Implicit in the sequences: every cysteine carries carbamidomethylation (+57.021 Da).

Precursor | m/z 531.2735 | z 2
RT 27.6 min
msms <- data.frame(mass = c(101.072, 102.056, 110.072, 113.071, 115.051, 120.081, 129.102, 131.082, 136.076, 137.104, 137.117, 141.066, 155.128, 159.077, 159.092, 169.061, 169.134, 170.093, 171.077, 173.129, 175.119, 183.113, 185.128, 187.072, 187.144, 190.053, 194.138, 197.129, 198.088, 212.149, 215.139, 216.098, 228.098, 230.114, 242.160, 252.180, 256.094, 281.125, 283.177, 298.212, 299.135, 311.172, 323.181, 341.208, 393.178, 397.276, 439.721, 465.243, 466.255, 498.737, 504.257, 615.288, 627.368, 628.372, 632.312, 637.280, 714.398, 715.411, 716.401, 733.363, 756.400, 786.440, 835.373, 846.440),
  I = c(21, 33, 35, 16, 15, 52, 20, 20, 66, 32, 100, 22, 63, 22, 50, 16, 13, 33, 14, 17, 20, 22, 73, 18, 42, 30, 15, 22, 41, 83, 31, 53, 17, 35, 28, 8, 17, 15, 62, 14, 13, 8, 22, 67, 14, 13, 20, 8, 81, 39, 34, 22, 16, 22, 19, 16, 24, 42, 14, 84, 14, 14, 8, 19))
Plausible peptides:
1. GGTLTQYEGK[Label:13C(6)15N(2)] | firm
Mods: a heavy SILAC label on K10
Precursor mass error: +4.1 ppm
Matched intensity: 37%
Order not fixed by the main ion series: Y7-E8
Ions assigned: 137.117 (y1-H2O) | 733.363 (y6) | 212.149 (y2) | 136.076 (immonium Y) | 155.128 (y1) | 216.098 (b3) | 198.088 (b3-H2O) | 504.257 (y4) | 102.056 (immonium E) | 323.181 (y3-H2O) | 615.288 (y5-NH3) | 101.072 (immonium Q) | 632.312 (y5) | 846.440 (y7) | 194.138 (y2-H2O) | 115.051 (b2) | 393.178 (internal-TQY) | 311.172 (b4-H2O) | 465.243 (y8-H2O 2+)

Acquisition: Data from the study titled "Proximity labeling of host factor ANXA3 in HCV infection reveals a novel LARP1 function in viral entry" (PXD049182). SILAC-labeled Huh7.5 cells, biotin labeling, streptavidin pull-down of mixed light/heavy lysates, SDS-PAGE and in-gel trypsin digestion; nanoAcquity C18 60 min gradient, Q Exactive DDA top15 HCD. Experimental condition: organism: Homo sapiens; hepatitis C virus; strain: Huh7.5; material: cell lysate streptavidin pull-down; extract: biotinylated proteins, streptavidin enrichment, in-gel trypsin digest. Protease for the digest: trypsin. Acquired on Q Exactive with HCD.